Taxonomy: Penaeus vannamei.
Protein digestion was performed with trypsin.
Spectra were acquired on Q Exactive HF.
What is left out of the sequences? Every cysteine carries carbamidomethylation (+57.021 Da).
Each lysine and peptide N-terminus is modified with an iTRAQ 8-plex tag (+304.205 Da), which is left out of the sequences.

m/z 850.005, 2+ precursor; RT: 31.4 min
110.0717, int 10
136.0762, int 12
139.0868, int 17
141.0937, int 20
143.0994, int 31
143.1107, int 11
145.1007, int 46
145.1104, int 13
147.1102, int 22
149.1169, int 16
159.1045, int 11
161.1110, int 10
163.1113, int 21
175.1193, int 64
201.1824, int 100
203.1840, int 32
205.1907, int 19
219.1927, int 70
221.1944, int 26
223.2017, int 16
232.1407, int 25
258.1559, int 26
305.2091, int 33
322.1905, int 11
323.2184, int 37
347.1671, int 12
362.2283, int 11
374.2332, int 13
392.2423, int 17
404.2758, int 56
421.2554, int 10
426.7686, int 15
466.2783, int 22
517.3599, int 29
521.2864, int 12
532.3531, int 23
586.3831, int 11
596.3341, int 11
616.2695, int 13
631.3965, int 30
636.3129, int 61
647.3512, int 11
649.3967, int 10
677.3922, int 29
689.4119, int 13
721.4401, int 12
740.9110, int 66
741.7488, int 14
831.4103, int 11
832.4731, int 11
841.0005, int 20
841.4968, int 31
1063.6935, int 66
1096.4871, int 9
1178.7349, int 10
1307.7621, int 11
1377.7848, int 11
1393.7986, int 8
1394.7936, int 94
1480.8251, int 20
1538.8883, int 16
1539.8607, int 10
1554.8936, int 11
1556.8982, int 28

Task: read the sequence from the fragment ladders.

Neutral precursor mass: 1697.995 Da, from m/z 850.005 at charge 2+.

Beginning at water plus a proton (19.018), read the y ions from the C-terminus:
y1 175.1193: +156.1015 = R
y2 322.1905: +147.0712 = F
y3 421.2554: +99.0649 = V
y5 631.3965: +210.1411 = possibly L/I + P (order not shown)
y6 1063.6935: +432.2970 = K(+304.21)
y7 1178.7349: +115.0414 = D
y8 1307.7621: +129.0272 = E
From the last y ion to the intact peptide (MH+): 391.24 = S with the terminal +304.21

b ions in order from the N-terminus, measured from a proton (1.007):
b1 392.2423: +391.2350 = S with the terminal +304.21
b2 521.2864: +129.0441 = E
b3 636.3129: +115.0265 = D

Combined: SEDK[210.1411 Da]VFR. These steps give only the mass of each gap.

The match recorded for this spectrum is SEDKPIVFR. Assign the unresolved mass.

Gap 210.1411 -> PI (210.137)
Total: 1697.993 Da calculated, 1697.995 Da from the precursor.

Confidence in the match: near certain
Fragment assignments: y6 (1063.6935), y1 (175.1193), b3 (636.3129), prec-NH3^2+ (841.4968), y5 (631.3965), y6^2+ (532.3531), prec-H2O^2+ (841.0005), b1 (392.2423), b7^2+ (689.4119), b2 (521.2864), y8 (1307.7621), y2 (322.1905), y7 (1178.7349), y3 (421.2554)